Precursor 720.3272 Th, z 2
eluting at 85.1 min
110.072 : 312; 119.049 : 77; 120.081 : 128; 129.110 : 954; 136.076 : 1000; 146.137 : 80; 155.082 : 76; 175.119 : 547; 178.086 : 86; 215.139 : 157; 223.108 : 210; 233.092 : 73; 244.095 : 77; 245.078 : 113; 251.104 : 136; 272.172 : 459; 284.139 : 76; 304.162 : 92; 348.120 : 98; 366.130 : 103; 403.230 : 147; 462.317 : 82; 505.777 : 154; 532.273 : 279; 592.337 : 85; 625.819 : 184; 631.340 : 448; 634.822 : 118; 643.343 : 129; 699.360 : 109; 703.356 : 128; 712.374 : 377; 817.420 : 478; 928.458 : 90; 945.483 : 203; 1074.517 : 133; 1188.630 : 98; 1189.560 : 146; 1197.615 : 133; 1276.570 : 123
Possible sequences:
* YSDEQWVEVER 0.99
Modified residues: none | Elemental formula: C63H90N16O23 | Calculated mass: 1438.6365 Da | Intensity explained: 52% | Cleavages seen: 10 of 10 | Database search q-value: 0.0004 | Source protein: Copine-6 (CPNE6, O95741) | Specificity: one end was not made by the enzyme | Order not fixed by the main ion series: none
Annotated peaks:
| m/z | ion |
|---|---|
| 136.076 | immonium Y |
| 175.119 | y1 |
| 223.108 | a2 |
| 233.092 | b2-H2O |
| 245.078 | int(DE) |
| 251.104 | b2 |
| 304.162 | y2 |
| 348.120 | b3-H2O |
| 366.130 | b3 |
| 403.230 | y3 |
| 532.273 | y4 |
| 631.340 | y5 |
| 817.420 | y6 |
| 928.458 | y7-NH3 |
| 945.483 | y7 |
| 1074.517 | y8 |
| 1189.560 | y9 |
| 1276.570 | y10 |

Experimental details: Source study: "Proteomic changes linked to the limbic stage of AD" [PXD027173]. The analysed material came from Homo sapiens. The proteins underwent trypsin digestion. Fragment spectra were generated by HCD and measured on Q Exactive HF.